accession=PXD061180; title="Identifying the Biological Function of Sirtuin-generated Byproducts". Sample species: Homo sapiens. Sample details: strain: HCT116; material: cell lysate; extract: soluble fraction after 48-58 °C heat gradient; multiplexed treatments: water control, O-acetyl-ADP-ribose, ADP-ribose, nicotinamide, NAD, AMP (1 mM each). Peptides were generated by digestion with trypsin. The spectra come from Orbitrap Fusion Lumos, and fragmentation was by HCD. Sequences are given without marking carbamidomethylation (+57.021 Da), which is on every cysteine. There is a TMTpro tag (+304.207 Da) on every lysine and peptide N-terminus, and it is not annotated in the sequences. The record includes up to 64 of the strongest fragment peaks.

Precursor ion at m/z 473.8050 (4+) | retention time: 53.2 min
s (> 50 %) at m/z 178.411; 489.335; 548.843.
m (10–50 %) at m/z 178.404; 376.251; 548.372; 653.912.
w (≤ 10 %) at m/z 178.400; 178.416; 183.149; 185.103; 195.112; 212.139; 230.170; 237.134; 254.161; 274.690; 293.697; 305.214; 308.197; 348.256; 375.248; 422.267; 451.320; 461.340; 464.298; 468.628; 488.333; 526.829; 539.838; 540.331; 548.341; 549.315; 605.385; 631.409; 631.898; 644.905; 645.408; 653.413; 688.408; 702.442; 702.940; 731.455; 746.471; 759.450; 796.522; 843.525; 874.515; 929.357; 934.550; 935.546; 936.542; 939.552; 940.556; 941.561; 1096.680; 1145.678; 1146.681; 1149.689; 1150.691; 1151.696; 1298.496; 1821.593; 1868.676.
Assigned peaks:
451.320,y_1 +K
548.372,y_2 +P
274.690,y_2^2
746.471,y_4 +PT
843.525,y_5 +P
422.267,y_5^2
1096.680,y_7 +PR
548.843,y_7^2
605.385,y_8^2 +L
653.912,y_9^2 +P
702.442,y_10^2 +P
468.628,y_10^3
376.251,b_1 +A
489.335,b_2 +L
796.522,b_5 +PPL
631.409,y_3-H2O
539.838,y_7-H2O^2
540.331,y_7-NH3^2
644.905,y_9-H2O^2
348.256,a_1
461.340,a_2
195.112,internal PP
254.161,internal PR
308.197,internal LPP
464.298,internal PLPR
549.315,internal PRPPT
305.214,whole tag
645.408,y_9-H2O^2+i
702.940,y_10^2+i
Assignment: ALPPLPRPPTPK
Estimated confidence: almost certain
Alternative assignments: none
Precursor mass error: +0.2 ppm | Matched intensity: 63% | Bond coverage: 9 of 11 | From protein: NAD-dependent protein deacylase sirtuin-6 (SIRT6, Q8N6T7) | Observed mass: 1891.191 Da | Residues whose order the peaks leave open: P6-R7, P9-T10